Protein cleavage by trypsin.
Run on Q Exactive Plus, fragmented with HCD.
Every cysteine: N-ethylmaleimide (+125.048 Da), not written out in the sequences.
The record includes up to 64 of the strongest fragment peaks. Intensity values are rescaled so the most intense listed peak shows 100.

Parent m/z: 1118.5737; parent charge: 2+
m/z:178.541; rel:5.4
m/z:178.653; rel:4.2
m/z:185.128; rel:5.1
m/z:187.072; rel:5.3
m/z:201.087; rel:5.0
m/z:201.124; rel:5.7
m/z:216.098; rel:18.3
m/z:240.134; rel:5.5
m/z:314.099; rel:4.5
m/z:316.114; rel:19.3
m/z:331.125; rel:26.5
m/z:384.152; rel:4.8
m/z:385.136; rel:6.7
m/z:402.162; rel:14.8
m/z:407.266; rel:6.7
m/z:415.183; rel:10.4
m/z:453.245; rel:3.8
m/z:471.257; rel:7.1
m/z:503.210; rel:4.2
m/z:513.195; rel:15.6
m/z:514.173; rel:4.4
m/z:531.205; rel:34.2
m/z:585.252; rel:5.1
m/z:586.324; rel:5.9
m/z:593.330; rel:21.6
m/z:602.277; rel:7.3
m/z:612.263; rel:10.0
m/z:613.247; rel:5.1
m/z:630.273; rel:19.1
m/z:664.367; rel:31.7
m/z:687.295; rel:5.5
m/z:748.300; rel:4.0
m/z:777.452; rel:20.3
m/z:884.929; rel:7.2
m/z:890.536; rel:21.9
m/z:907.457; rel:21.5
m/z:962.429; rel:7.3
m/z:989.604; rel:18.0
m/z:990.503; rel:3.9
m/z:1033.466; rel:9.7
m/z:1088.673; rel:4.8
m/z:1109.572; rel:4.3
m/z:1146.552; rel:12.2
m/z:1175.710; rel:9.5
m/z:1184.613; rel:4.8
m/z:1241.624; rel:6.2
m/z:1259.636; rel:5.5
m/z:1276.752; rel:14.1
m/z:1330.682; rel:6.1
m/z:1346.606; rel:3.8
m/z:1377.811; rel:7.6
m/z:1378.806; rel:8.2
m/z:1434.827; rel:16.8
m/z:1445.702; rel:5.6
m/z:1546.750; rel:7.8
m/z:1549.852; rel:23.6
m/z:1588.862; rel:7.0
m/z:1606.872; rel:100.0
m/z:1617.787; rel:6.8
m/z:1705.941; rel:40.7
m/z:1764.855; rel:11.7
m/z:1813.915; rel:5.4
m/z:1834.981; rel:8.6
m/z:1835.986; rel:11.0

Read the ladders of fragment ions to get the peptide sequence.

Neutral precursor mass: 2235.133 Da, from m/z 1118.5737 at charge 2+.

y-ion ladder, read starting at the C-terminus, from H2O plus a proton (19.018):
y 407.266: +388.248 = a gap (residues unknown)
y 593.330: +186.064 = possibly W, or A + D, or E + G
y 664.367: +71.037 = A
y 777.452: +113.085 = L/I
y 890.536: +113.084 = L/I
y 989.604: +99.068 = V
y 1088.673: +99.069 = V
y 1175.710: +87.037 = S
y 1276.752: +101.042 = T
y 1377.811: +101.059 = T
y 1434.827: +57.016 = G
y 1549.852: +115.025 = D
y 1606.872: +57.020 = G
y 1705.941: +99.069 = V
y 1834.981: +129.040 = E
Last y -> MH+ (whole peptide): 401.16 = a gap (residues unknown)

b-ion ladder, read starting at the N-terminus, from a single proton (1.007):
b2 216.098: +215.091 = possibly N + T, or Q + S
b3 331.125: +115.027 = D
b4 402.162: +71.037 = A
b5 531.205: +129.043 = E
b6 630.273: +99.068 = V
b7 687.295: +57.022 = G
b 1346.606: +659.311 = a gap (residues unknown)

Together the steps give [215.091 Da]DAEVGDGTTSVVLLA[186.064 Da][388.248 Da], with each open stretch written as its mass. Any L could be I.

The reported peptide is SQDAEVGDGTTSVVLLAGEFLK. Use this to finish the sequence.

The gap of 215.091 is SQ, calculated 215.091.
The gap of 186.064 is GE, calculated 186.064.
The gap of 388.248 is FLK, calculated 388.247.
The peptide's calculated mass is 2235.127 Da.

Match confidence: 0.99
Explained peaks: 407.27 [y3], 593.33 [y5], 664.37 [y6], 777.45 [y7], 890.54 [y8], 989.60 [y9], 1088.67 [y10], 1175.71 [y11], 1276.75 [y12], 1377.81 [y13], 1434.83 [y14], 1549.85 [y15], 1606.87 [y16], 1705.94 [y17], 1834.98 [y18], 216.10 [b2], 331.13 [b3], 402.16 [b4], 531.21 [b5], 630.27 [b6], 687.30 [b7], 1346.61 [b14], 1588.86 [y16-H2O], 314.10 [b3-NH3], 384.15 [b4-H2O], 385.14 [b4-NH3], 513.20 [b5-H2O], 514.17 [b5-NH3], 612.26 [b6-H2O], 613.25 [b6-NH3], 503.21 [a5], 602.28 [a6], 1109.57 [precursor-H2O^2], 185.13 [internal LA], 187.07 [internal DA], 201.09 [internal AE], 316.11 [internal DAE], 415.18 [internal DAEV], 1378.81 [y13 M+1], 1835.99 [y18 M+1]